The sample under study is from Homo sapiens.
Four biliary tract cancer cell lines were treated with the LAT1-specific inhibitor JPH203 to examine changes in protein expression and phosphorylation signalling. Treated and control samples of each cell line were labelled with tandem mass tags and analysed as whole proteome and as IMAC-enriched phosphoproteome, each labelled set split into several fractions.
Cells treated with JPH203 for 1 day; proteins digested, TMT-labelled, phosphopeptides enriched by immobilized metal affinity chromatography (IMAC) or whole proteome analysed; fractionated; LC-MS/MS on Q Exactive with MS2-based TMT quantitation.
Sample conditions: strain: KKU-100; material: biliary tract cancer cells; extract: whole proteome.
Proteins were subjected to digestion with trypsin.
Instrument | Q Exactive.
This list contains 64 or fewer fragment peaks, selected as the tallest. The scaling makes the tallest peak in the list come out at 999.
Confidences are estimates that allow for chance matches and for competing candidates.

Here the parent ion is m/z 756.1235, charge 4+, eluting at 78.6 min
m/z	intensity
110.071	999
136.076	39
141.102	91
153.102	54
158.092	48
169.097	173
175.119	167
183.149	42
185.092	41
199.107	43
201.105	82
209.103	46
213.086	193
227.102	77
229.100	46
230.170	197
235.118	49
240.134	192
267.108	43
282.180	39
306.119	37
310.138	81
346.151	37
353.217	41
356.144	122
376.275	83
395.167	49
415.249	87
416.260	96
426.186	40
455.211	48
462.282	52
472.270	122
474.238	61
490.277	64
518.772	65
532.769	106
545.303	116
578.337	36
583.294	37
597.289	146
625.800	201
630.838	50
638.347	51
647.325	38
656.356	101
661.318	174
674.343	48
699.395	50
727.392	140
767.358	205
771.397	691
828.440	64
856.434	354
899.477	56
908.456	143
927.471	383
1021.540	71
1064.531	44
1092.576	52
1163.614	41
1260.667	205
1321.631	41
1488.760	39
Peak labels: [(175.119, "y1 +R"), (416.260, "y4 +VAA"), (545.303, "y5 +E"), (674.343, "y6 +E"), (771.397, "y7 +P"), (908.456, "y8 +H"), (1021.540, "y9 +L"), (1092.576, "y10 +A"), (1163.614, "y11 +A"), (1260.667, "y12 +P"), (630.838, "y12 2+"), (1488.760, "y14 +PM"), (415.249, "b2 +(tmt)-GQ"), (472.270, "b3 +G"), (656.356, "b5 +PS"), (727.392, "b6 +A"), (856.434, "b7 +E"), (927.471, "b8 +A"), (1064.531, "b9 +H"), (532.769, "b9 2+"), (597.289, "b10 2+ +E"), (625.800, "b11 2+ +G"), (1321.631, "b12 +A"), (661.318, "b12 2+"), (767.358, "b14 2+ +PD"), (158.092, "y1-NH3"), (638.347, "b5-H2O"), (699.395, "a6"), (828.440, "a7"), (899.477, "a8"), (141.102, "int. AP-CO"), (169.097, "int. AP"), (185.092, "int. PS"), (199.107, "int. PE-CO"), (201.105, "int. PM-CO"), (209.103, "int. AH"), (213.086, "int. PD"), (227.102, "int. PE"), (229.100, "int. PM"), (235.118, "int. HP"), (240.134, "int. PAA"), (267.108, "int. HE"), (310.138, "int. PDP"), (353.217, "int. PAAL"), (356.144, "int. PEE"), (395.167, "int. AHEG"), (455.211, "int. PEEV"), (490.277, "int. PAALH"), (110.071, "Imm-H"), (230.170, "whole tag")]
Assignment: (tmt)-GQGPSAEAHEGAPDPMPAALHPEEVAAR
Estimated probability: 99%
PTMs: a TMT 6/10/11-plex tag on the N-terminus; Elemental formula: C126[13C]4H202N37[15N]O43S; Cleavages seen: 21 of 27; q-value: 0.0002; Protein's organism: Homo sapiens; Order not shown by the fragments: G1-Q2, P4-S5, P13-D14, P15-M16, V25-A27